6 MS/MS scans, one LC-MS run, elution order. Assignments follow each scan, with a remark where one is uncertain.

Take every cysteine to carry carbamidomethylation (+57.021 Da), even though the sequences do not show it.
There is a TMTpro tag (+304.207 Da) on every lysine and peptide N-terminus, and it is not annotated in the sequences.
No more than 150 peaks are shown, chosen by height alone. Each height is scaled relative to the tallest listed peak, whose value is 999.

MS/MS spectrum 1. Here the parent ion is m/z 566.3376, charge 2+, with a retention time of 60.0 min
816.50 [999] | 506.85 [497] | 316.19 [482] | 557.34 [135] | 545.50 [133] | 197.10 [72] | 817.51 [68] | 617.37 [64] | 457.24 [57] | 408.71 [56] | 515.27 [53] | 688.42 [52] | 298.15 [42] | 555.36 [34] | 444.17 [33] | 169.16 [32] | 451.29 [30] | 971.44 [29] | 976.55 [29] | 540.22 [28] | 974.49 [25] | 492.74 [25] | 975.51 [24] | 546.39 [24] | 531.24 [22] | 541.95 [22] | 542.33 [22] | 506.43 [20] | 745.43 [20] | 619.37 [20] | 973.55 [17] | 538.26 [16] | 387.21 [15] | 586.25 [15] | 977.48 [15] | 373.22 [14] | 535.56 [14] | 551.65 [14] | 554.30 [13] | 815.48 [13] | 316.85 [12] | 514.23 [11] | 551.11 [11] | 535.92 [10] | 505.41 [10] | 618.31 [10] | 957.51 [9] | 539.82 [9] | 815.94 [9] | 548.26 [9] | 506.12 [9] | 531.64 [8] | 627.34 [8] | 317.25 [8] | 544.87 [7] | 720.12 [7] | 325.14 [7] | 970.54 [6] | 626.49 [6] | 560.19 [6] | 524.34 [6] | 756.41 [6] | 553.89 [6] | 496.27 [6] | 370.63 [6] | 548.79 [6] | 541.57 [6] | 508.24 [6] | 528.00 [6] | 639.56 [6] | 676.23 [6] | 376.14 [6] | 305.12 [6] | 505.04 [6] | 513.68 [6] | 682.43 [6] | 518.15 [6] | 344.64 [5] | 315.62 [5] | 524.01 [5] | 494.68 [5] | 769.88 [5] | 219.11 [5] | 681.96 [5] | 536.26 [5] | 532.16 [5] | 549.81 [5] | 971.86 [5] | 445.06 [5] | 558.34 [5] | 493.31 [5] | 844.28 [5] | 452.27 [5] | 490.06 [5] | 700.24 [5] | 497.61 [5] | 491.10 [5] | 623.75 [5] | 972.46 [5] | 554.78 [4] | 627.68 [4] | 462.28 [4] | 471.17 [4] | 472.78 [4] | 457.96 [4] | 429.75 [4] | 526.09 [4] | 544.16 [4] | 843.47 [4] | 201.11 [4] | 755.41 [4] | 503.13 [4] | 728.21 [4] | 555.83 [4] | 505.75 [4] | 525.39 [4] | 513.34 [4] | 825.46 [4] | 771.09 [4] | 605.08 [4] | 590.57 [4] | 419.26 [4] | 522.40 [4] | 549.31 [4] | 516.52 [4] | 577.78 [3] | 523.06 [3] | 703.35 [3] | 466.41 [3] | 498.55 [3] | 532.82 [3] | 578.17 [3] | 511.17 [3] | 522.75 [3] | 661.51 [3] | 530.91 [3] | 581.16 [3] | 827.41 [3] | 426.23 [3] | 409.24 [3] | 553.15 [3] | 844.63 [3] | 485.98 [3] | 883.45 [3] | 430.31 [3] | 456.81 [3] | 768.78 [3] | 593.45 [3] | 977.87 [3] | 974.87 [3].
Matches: {"AGLAAGAPVT": "99%"}
Formula: C44[13C]7H87N11[15N]2O15
Protein match: Myo-inositol 2-dehydrogenase (KY5_0161c, A0A291Q0G0)
Neutral mass: 1130.661 Da
Cleavage: one end was not made by the enzyme
Matched peaks: y3-H2O 298.15; y3 316.19; y5 444.17; y5 isotope 445.06; y6 515.27; b3 546.39; precursor-H2O++ 557.34; b4 617.37; b4 isotope 618.31; b5 688.42; b6 745.43; b7 816.50; b7 isotope 817.51

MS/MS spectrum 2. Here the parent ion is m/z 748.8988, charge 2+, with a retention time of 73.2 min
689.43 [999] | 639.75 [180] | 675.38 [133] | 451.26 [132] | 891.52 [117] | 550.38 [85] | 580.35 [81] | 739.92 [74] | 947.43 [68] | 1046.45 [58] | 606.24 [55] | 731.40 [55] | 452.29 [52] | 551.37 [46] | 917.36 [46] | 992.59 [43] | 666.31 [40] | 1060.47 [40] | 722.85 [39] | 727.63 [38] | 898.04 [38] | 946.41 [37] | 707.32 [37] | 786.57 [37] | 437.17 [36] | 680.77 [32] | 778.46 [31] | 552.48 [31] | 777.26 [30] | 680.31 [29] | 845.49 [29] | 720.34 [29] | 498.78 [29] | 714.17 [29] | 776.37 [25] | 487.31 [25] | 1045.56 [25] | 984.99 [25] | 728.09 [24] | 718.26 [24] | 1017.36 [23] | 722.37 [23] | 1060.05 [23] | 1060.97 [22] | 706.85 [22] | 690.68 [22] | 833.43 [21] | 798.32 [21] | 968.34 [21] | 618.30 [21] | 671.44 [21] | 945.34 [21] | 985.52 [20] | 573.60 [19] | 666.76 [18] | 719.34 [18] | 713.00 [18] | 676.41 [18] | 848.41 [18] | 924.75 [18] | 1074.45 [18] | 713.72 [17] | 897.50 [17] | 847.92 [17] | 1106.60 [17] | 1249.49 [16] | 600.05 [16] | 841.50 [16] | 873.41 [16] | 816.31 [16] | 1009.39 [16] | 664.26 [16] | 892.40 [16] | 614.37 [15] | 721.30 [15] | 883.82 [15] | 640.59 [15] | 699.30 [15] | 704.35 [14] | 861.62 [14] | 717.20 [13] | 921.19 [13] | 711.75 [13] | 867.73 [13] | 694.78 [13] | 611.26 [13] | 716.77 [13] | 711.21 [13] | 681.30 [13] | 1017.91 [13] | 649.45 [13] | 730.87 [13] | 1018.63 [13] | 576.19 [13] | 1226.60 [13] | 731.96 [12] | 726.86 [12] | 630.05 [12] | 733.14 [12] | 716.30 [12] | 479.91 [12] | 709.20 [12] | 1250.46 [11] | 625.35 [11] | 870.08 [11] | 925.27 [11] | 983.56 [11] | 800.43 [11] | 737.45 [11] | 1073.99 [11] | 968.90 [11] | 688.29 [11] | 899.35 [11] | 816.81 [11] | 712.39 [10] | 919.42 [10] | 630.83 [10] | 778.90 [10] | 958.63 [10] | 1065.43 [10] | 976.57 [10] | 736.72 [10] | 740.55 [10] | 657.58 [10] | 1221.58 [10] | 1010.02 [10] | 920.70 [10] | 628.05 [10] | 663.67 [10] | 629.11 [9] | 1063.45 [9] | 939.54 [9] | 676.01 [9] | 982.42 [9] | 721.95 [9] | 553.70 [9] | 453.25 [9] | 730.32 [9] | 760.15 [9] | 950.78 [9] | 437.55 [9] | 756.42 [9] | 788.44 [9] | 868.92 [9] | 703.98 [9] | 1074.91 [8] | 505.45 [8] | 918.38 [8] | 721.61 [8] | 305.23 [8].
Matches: {"FGAPTITNDGVT": "80%"}
Neutral mass: 1495.783 Da
Matched peaks: b1 452.29; b1 isotope 453.25; y5-H2O 487.31; b3 580.35; y6 606.24; precursor-H2O++ 739.92; b5 778.46; b6 891.52; b6 isotope 892.40; b7 992.59; y11 1045.56

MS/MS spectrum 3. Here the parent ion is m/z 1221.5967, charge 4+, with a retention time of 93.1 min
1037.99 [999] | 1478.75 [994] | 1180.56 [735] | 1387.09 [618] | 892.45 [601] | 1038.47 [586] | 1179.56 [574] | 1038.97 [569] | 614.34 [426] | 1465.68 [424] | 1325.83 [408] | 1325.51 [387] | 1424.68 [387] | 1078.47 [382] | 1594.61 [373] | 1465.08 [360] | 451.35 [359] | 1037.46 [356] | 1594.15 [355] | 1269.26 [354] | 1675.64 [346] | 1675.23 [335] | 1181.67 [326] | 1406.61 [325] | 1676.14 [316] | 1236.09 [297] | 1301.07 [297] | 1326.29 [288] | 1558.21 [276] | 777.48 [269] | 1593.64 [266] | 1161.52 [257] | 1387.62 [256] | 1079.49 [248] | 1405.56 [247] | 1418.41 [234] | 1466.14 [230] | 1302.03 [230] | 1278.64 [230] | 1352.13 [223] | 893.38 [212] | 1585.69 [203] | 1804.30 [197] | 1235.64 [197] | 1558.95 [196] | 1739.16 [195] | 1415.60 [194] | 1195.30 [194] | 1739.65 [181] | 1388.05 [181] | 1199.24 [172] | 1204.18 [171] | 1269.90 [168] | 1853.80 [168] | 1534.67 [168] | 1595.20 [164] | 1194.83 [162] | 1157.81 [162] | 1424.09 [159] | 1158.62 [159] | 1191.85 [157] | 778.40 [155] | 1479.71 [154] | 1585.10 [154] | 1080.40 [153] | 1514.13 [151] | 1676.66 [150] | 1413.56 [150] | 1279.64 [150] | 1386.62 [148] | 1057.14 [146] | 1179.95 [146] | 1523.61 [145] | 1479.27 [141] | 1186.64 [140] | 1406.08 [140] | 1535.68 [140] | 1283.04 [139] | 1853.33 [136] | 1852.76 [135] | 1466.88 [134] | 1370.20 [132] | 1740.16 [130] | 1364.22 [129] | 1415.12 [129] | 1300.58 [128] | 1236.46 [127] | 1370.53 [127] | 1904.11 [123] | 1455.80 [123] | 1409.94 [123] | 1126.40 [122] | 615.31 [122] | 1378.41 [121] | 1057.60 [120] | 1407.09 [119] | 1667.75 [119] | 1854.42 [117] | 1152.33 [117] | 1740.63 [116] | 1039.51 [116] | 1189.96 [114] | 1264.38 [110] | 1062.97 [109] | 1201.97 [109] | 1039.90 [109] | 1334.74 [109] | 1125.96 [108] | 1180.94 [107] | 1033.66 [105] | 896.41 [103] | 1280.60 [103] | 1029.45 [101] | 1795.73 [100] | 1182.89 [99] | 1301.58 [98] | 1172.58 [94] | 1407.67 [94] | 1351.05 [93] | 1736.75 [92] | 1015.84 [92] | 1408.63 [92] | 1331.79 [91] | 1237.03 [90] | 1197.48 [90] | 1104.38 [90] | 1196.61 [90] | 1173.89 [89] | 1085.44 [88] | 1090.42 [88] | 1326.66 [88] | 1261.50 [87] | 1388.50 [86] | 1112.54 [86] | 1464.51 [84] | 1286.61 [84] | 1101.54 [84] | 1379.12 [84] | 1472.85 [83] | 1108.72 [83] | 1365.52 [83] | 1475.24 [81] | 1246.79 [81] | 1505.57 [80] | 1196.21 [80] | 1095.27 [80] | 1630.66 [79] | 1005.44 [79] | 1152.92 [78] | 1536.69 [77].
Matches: {"LFTDDDDTWGN[Deamidated]GKPDDAQTAGVDAAYGAQVTWDYYK": "50%", "LFTDDDDTWGNGKPDDAQTAGVDAAYGAQVTWDYYK selected as M+1": "30%", "LFTDDDDTWGNGKPDDAQ[Deamidated]TAGVDAAYGAQVTWDYYK": "5%"}
Either deamidation, or the instrument picked a heavier isotope.
Protein match: Neutral metalloproteinase (KY5_5585c, A0A291QGM5)
Neutral mass: 4882.358 Da
Matched peaks, assuming the first: y1 451.35; y2 614.34; y2 isotope 615.31; y3 777.48; y3 isotope 778.40; y4 892.45; y4 isotope 893.38; b5 896.41; b13++ 1037.99; y5 1078.47; y5 isotope 1079.49; b7 1126.40; y6-H2O 1161.52; y6 1179.56; y7 1278.64; y7 isotope 1279.64; b18++ 1301.07; b20++ 1387.09; y8 1406.61; b9 1413.56; b21++ 1415.60; b22++ 1465.68; y10 1534.67; y10 isotope 1535.68; b24++ 1558.21; b11 1585.69; b25++ 1594.15; b26++ 1675.64; b30++ 1852.76

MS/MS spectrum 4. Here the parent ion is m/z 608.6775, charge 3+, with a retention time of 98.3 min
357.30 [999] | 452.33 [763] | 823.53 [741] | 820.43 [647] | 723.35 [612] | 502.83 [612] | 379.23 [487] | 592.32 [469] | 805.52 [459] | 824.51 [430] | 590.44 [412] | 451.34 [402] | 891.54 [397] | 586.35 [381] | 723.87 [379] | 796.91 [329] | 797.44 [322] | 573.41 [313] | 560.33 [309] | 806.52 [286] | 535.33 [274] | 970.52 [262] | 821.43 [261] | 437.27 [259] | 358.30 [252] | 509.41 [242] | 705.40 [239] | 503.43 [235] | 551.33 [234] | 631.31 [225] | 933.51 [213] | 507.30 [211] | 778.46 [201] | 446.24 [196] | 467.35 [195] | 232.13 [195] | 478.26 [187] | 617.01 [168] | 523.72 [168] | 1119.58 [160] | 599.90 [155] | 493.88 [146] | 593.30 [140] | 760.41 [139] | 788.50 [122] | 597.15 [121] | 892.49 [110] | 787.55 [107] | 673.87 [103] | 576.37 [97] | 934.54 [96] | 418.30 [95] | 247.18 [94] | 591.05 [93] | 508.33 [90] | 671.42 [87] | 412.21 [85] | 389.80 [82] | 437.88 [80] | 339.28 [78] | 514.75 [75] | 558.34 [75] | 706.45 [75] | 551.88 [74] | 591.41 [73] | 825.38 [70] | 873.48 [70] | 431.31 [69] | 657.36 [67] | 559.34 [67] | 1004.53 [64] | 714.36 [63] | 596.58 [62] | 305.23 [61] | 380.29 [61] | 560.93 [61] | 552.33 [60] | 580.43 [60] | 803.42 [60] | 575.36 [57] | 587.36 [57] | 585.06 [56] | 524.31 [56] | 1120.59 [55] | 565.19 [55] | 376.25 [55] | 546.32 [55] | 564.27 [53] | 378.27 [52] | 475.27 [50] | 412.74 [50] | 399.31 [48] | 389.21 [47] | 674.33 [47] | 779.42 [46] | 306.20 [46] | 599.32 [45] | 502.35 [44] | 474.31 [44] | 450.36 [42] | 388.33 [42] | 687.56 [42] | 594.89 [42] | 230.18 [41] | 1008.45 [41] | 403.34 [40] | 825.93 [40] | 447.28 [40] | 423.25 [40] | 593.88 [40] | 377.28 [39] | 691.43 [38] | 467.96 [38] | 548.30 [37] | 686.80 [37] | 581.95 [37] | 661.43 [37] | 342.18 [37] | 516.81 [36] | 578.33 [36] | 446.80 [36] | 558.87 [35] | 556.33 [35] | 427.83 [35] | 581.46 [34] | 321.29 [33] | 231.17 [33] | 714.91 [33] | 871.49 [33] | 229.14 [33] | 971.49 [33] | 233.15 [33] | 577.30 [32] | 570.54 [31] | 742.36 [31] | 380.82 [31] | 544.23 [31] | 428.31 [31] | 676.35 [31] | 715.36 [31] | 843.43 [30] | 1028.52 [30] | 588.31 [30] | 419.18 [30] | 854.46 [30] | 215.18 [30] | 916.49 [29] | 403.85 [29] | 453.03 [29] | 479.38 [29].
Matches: {"LGTN[Deamidated]SLLDINVFGR": "98%"}
Formula: C75[13C]7H135N19[15N]2O25
Neutral mass: 1823.011 Da
Matched peaks: y2 232.13; y3 379.23; y3 isotope 380.29; b1 418.30; b1 isotope 419.18; y8++ 467.35; b2 475.27; y4 478.26; y4 isotope 479.38; b7-H2O++ 493.88; b7++ 502.83; y9++ 523.72; b8-H2O++ 551.33; b8++ 560.33; b3 576.37; b3 isotope 577.30; y5 592.32; y5 isotope 593.30; b9++ 617.01; b10++ 673.87; b4 691.43; y6 705.40; y6 isotope 706.45; b11++ 723.35; b5-H2O 760.41; b5 778.46; b5 isotope 779.42; b12++ 796.91; y7 820.43; y7 isotope 821.43; b6 891.54; b6 isotope 892.49; y8 933.51; y8 isotope 934.54; b7 1004.53; b8 1119.58; b8 isotope 1120.59

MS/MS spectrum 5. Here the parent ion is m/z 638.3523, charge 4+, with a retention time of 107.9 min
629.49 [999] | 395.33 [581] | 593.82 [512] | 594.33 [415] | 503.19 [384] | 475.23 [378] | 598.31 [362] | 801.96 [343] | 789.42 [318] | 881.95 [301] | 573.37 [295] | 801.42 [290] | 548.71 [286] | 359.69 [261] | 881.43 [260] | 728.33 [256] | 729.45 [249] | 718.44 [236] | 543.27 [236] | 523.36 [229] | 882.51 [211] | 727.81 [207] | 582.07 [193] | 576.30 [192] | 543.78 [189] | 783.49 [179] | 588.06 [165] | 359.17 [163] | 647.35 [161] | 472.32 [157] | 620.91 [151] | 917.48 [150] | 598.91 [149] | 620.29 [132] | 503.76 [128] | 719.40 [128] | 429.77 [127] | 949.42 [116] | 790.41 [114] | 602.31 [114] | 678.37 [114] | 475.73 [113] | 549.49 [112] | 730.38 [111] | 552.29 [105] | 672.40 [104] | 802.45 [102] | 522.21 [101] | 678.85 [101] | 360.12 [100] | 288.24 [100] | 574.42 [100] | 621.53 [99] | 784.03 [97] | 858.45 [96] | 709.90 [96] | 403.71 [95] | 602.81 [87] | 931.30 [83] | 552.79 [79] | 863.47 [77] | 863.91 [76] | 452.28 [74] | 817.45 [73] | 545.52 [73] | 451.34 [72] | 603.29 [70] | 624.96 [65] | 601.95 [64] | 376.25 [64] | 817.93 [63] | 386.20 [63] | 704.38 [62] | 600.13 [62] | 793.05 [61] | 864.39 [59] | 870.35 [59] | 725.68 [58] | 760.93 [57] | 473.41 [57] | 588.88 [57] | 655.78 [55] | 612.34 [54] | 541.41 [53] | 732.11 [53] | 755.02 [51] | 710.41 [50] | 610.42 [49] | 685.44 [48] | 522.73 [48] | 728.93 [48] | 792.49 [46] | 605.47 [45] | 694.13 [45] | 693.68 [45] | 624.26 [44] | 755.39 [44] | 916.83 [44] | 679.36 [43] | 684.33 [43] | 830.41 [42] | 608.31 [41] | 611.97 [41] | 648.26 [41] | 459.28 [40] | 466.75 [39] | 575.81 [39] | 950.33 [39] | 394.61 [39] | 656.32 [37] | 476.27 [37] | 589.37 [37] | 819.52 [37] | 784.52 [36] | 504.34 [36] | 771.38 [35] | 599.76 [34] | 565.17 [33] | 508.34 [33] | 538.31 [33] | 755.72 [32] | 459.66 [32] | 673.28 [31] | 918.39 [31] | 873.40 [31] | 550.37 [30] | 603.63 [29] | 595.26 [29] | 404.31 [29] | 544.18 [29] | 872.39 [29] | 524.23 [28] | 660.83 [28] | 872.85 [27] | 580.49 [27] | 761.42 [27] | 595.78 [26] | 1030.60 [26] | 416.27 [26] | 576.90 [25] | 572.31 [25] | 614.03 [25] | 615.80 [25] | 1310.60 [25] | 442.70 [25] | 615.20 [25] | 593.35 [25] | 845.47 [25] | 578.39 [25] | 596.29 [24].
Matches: {"AVGDAACFVDPLLSTGVTLALR": "99%"}
Formula: C107[13C]7H189N27[15N]2O34S
Protein match: FAD-binding protein (KY5_6674, A0A291QJE3)
Neutral mass: 2549.380 Da
Cleavage: one end was not made by the enzyme
Matched peaks: y2 288.24; y3 359.17; b1 376.25; b6++ 395.33; y4 472.32; y4 isotope 473.41; b2 475.23; y11++ 572.31; y5 573.37; y5 isotope 574.42; b9++ 598.31; y12++ 620.91; b4 647.35; b4 isotope 648.26; y6 672.40; y6 isotope 673.28; y13++ 678.37; b5 718.44; b5 isotope 719.40; y14++ 727.81; y7 729.45; y7 isotope 730.38; b6-H2O 771.38; b6 789.42; b6 isotope 790.41; y15++ 801.96; y8 830.41; y16++ 881.95; y9 or y17++ 917.48; b7 949.42; b7 isotope 950.33; y10 1030.60; b10 1310.60

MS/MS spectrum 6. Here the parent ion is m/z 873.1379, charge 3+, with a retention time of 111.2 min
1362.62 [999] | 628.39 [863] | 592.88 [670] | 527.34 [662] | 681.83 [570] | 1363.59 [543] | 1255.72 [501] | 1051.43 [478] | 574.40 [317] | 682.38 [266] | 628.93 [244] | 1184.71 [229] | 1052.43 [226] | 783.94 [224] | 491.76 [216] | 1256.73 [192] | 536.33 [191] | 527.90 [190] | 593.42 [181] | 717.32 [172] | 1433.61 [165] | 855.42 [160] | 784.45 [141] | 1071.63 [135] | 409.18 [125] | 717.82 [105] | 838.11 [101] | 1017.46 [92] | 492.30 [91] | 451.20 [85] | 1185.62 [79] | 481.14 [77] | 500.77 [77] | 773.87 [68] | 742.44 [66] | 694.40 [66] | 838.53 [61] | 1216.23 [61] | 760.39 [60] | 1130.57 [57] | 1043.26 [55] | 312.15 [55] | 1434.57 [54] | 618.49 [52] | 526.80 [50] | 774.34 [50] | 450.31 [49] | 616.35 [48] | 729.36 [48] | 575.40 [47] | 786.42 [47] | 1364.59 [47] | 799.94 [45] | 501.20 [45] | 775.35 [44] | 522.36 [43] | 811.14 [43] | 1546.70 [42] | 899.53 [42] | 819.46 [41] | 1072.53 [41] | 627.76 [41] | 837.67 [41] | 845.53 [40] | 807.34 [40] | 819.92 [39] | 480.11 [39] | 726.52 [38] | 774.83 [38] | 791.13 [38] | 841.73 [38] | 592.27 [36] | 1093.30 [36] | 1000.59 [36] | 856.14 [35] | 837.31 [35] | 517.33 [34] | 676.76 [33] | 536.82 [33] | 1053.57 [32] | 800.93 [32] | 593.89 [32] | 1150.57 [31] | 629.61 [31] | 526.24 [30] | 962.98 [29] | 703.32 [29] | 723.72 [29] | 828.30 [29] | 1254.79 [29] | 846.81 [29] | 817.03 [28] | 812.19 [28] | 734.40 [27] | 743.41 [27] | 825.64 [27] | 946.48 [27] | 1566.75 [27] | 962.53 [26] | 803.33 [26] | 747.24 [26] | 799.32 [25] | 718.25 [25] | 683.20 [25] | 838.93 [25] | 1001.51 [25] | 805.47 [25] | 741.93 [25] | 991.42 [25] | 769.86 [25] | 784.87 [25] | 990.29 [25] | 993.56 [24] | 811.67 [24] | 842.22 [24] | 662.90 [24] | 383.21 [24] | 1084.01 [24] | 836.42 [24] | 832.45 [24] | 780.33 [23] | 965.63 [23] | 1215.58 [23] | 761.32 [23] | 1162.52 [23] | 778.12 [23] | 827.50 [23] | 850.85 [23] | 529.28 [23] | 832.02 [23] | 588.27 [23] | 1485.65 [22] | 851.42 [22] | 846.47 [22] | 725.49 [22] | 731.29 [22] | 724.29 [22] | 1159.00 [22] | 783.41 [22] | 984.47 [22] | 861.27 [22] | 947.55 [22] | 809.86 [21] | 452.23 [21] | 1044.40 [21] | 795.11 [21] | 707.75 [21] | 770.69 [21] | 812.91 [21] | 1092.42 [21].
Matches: {"GLVPDLTAIAPDVPFLCDFPR": "99%"}
Formula: C115[13C]7H190N26[15N]2O33S
Protein match: Putative esterase (KY5_7363, A0A291QL08)
Neutral mass: 2616.392 Da
Cleavage: one end was not made by the enzyme
Matched peaks: b8++ 536.33; b3 574.40; b3 isotope 575.40; b9++ 592.88; b10++ 628.39; y11++ 681.83; y12++ 717.32; y13++ 773.87; b13++ 783.94; b5 786.42; y6 807.34; b6 899.53; b7 1000.59; b7 isotope 1001.51; y8 1051.43; y8 isotope 1052.43; b8 1071.63; b8 isotope 1072.53; y9 1150.57; b9 1184.71; b9 isotope 1185.62; b10 1255.72; b10 isotope 1256.73; y11 1362.62; y11 isotope 1363.59; y12 1433.61; y12 isotope 1434.57; y13 1546.70

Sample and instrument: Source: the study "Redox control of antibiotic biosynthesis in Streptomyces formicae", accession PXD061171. This one is from Streptomyces formicae. Sample conditions: material: whole-cell biomass; medium: SFM agar; time: 5 days growth. The digest was prepared with trypsin. Setup: Orbitrap Eclipse, CID. Fragments were measured at unit resolution, so match them within 0.5 m/z.